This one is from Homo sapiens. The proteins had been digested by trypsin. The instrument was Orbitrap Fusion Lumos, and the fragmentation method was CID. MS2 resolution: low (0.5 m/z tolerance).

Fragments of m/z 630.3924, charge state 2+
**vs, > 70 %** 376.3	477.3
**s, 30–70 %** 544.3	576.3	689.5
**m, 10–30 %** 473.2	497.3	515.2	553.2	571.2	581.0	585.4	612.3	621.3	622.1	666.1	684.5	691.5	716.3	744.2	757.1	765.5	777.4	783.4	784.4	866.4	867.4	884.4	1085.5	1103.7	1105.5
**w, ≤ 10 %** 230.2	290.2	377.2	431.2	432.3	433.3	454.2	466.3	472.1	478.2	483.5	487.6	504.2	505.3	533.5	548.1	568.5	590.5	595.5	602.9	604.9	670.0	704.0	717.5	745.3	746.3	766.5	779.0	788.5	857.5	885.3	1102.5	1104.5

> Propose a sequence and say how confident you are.
VDVASVIVTK(tmt), probability 99%

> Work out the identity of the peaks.
376.3 = y1, 477.3 = y2, 576.3 = y3, 689.5 = y4, 788.5 = y5, 581.0 = y9++, 472.1 = b5, 571.2 = b6, 684.5 = b7, 783.4 = b8, 884.4 = b9, 857.5 = y6-H2O, 454.2 = b5-H2O, 553.2 = b6-H2O, 765.5 = b8-H2O, 866.4 = b9-H2O, 621.3 = prec-H2O++, 377.2 = y1 isotope, 478.2 = y2 isotope, 766.5 = b8-H2O isotope, 784.4 = b8 isotope, 867.4 = b9-H2O isotope, 885.3 = b9 isotope

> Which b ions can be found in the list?
b5, b6, b7, b8 and b9.

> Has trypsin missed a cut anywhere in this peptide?
No site was missed.

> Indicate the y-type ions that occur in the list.
y1, y2, y3, y4, y5 and y9.

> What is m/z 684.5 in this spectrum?
m/z 684.5 is assigned as b7, that is, the first 7 residues (VDVASVI), charge 1+.